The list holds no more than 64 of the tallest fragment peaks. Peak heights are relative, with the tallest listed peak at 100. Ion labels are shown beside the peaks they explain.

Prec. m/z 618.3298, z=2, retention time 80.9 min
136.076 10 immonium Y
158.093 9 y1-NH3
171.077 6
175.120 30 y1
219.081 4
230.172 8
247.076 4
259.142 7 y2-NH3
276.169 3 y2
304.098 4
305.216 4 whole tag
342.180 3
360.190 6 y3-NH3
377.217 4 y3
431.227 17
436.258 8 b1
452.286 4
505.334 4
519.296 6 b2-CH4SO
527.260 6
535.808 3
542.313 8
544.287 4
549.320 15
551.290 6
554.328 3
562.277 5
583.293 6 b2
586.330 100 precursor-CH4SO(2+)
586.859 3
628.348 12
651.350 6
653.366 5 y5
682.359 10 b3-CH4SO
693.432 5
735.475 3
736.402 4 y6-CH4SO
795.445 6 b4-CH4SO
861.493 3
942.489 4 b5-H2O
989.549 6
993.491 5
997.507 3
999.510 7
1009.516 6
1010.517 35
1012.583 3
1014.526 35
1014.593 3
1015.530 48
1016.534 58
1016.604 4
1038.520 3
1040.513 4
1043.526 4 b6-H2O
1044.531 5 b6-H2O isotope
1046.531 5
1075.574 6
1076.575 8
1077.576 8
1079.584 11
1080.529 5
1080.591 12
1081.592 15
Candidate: [+304.2071]-MM[+15.9949]YLTTR
Conf.: good
Other possibilities: none close
Chemical formula: C47[13C]7H91N11[15N]2O15S2 | Monoisotopic mass: 1234.6375 Da | Precursor mass error: +6.1 ppm | Cleavages seen: 5 of 6 | Protein match: Protein PALS2 (Pals2, Q9JLB0) | Species: Mus musculus

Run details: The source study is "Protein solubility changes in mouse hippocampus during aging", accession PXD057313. Derived from Mus musculus. The sample: run type: fraction series; material: hippocampus; fraction: 15. Protease for the digest: trypsin. Instrument and fragmentation method: Orbitrap Exploris 480, HCD.